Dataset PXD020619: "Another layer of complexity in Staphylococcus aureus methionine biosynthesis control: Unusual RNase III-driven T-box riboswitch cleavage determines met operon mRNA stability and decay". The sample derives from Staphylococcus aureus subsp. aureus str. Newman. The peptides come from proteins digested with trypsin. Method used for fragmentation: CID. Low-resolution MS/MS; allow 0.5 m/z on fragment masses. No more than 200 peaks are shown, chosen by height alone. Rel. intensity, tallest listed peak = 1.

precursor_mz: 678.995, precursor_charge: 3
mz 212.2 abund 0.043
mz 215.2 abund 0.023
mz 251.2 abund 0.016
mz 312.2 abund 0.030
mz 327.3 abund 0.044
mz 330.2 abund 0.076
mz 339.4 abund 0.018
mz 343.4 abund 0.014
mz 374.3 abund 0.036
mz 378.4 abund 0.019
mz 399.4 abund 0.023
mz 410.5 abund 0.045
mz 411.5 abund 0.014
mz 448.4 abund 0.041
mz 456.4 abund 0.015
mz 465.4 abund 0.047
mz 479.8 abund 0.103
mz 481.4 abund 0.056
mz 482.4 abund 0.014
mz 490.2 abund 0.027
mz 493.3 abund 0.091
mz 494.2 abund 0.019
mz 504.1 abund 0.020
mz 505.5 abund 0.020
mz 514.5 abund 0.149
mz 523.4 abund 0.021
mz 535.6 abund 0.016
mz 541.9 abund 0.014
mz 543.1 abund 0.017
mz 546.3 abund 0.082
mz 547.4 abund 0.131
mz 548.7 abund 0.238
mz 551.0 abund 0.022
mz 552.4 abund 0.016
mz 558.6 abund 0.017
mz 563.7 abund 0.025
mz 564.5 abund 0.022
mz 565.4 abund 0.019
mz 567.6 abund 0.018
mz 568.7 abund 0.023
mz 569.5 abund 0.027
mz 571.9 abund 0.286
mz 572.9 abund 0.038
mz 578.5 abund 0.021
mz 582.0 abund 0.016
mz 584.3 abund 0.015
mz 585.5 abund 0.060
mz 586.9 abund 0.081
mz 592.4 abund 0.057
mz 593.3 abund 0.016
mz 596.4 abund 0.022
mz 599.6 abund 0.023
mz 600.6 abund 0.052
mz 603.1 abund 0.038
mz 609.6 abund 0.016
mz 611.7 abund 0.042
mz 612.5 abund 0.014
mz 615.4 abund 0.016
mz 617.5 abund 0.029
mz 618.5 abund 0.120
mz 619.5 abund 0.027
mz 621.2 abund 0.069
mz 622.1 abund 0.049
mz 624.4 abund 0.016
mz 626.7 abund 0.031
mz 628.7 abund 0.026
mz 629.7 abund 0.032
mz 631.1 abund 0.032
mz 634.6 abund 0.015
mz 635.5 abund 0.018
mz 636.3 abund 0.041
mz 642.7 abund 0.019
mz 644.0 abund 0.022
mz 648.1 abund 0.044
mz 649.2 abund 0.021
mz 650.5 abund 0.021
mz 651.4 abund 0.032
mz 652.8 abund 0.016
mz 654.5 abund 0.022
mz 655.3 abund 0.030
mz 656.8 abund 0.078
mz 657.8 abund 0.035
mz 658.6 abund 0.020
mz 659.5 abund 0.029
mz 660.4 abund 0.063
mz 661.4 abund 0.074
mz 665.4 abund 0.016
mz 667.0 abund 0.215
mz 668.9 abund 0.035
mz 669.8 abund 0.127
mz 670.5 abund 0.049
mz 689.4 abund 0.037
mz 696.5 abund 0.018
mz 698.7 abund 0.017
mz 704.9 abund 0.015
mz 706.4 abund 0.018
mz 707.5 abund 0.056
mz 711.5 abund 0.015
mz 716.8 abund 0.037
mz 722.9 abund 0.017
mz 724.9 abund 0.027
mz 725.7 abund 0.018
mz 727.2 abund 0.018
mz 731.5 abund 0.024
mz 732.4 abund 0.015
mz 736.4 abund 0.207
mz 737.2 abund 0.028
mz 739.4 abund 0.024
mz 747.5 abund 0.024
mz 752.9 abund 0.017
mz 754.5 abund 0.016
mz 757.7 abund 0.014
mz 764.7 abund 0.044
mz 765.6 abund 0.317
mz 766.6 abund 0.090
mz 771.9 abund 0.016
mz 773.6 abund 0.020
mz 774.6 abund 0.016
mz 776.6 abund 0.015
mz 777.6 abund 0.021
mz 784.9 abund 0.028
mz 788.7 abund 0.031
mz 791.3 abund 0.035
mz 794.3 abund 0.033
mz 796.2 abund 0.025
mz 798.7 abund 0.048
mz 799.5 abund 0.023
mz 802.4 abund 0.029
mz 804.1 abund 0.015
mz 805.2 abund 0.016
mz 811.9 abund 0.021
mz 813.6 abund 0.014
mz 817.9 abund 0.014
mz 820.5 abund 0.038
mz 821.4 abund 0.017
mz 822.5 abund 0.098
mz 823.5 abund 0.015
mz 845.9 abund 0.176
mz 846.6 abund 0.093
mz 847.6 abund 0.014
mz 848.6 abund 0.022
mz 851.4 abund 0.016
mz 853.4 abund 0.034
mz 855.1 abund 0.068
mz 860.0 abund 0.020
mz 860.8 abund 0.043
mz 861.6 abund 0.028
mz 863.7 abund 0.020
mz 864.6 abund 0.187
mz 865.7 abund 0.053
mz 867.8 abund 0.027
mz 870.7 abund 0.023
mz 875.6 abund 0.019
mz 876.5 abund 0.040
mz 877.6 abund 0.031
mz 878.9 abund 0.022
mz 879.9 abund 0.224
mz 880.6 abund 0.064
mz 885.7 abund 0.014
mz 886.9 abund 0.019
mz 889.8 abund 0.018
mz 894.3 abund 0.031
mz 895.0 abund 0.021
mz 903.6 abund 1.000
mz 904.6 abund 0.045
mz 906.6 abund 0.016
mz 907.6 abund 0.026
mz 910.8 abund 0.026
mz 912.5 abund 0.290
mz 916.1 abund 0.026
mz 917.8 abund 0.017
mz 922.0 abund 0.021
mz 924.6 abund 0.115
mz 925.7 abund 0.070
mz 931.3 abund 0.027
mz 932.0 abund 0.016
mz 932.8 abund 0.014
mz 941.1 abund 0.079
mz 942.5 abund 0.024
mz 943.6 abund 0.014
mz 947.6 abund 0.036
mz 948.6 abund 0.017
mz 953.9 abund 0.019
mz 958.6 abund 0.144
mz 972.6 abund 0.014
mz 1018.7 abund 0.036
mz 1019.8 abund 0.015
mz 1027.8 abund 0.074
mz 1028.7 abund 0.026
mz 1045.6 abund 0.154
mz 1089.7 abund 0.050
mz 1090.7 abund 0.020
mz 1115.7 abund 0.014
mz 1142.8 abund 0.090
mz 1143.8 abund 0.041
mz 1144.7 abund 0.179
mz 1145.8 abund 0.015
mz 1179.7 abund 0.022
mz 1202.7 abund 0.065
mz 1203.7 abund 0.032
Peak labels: 903.6 = b15-18^2, 912.5 = b15^2, 548.7 = y14^3, 879.9 = y15^2, 736.4 = y12^2, 845.9 = b14-18^2, 547.4 = y9^2, 822.5 = y14^2, 546.3 = b5-18, 212.2 = y2, 820.5 = y7, 942.5 = b8, 821.4 = y7+i, 943.6 = b8+i
Candidate peptides:
1) EFDGDIK(+8)EWSLEK(+8)DDGK(+8): 99%
Modifications: a heavy SILAC label on K7, a heavy SILAC label on K13 and a heavy SILAC label on K17 | Chemical formula: C70[13C]18H131N15[15N]6O33 | Calculated mass: 2033.9644 Da | Intensity explained: 26% | Backbone bonds with an ion: 6 of 16 | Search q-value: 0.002 | Protein: Uncharacterized protein (NWMN_0364, A0A0H3K685) | Residues: 142-158 | Protein's organism: Staphylococcus aureus | Observed mass: 2033.963 Da